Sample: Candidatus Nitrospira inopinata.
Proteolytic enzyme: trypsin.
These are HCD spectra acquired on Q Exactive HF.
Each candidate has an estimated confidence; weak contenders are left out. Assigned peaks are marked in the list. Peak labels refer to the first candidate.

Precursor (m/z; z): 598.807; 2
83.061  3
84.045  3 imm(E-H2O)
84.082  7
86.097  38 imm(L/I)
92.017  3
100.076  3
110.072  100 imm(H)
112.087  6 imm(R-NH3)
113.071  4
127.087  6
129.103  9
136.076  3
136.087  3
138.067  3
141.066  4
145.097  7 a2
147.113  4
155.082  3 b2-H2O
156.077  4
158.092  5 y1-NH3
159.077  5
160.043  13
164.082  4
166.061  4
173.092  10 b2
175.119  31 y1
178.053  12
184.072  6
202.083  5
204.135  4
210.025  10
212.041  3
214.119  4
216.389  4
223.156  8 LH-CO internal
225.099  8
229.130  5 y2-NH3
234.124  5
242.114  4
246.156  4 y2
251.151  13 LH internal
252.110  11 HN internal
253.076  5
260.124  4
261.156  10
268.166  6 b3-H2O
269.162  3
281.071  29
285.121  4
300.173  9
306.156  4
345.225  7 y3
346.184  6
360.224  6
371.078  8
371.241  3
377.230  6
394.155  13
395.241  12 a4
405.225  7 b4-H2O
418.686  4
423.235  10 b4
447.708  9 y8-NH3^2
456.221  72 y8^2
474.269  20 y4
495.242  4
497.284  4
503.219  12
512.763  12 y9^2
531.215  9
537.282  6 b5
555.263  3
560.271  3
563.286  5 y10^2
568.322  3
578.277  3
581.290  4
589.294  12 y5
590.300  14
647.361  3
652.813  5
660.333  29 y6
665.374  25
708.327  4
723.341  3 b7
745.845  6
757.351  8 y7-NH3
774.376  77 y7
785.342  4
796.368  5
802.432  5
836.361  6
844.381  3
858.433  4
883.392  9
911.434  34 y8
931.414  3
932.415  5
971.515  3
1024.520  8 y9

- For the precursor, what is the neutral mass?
  1195.599 Da, obtained as 2 × (m/z − 1.00728).

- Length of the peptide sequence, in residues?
  It has 11 residues.

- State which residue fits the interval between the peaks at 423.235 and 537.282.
  The spacing comes out at 114.047. That corresponds to asparagine (N), residue mass 114.043.

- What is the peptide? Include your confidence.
  1. ATLHNADEVAR	very strong